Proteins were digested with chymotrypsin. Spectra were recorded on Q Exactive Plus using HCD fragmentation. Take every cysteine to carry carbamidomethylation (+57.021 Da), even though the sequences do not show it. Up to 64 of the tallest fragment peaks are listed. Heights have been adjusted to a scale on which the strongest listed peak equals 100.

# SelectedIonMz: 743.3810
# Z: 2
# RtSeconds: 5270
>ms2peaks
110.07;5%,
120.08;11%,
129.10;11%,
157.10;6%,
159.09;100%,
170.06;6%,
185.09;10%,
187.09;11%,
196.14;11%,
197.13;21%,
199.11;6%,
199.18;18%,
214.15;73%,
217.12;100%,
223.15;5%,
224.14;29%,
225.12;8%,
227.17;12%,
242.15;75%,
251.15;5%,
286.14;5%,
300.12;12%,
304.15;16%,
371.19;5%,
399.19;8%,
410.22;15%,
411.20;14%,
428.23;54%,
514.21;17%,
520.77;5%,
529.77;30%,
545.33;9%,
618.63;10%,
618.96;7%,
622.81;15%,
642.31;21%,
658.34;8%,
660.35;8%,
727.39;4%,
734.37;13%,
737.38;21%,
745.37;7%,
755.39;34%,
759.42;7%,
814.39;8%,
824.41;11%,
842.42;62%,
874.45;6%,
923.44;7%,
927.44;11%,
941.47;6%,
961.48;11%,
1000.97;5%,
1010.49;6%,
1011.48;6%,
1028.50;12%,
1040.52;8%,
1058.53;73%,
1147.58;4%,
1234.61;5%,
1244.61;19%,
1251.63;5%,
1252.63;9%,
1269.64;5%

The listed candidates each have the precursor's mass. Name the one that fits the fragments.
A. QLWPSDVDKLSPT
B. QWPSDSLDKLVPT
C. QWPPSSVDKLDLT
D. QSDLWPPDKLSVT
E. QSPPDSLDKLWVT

Selected: A, QLWPSDVDKLSPT. Totals of matched b and y ions: 14 for A, 2 for B, 0 for C, 1 for D and 0 for E.

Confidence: 99%
Ions assigned: 217.12: y2+; 159.09: imm W; 242.15: b2+; 214.15: a2+; 1058.53: y10+; 428.23: b3+; 529.77: y10++; 224.14: b2-H2O+; 642.31: internal PSDVDK; 1244.61: y11+; 514.21: internal PSDVD; 304.15: y3+; 622.81: y11++; 410.22: b3-H2O+; 411.20: b3-NH3+; 734.37: parent-H2O++; 300.12: internal PSD; 961.48: y9+; 185.09: internal PS; 1252.63: b11-NH3+; 545.33: y5+; 660.35: y6+; 225.12: b2-NH3+; 399.19: internal PSDV; 1040.52: y10-H2O+; 759.42: y7+; 874.45: y8+; 199.11: y2-H2O+; 157.10: internal PS-CO; 286.14: y3-H2O+; 520.77: y10-H2O++; 1251.63: b11-H2O+; 1269.64: b11+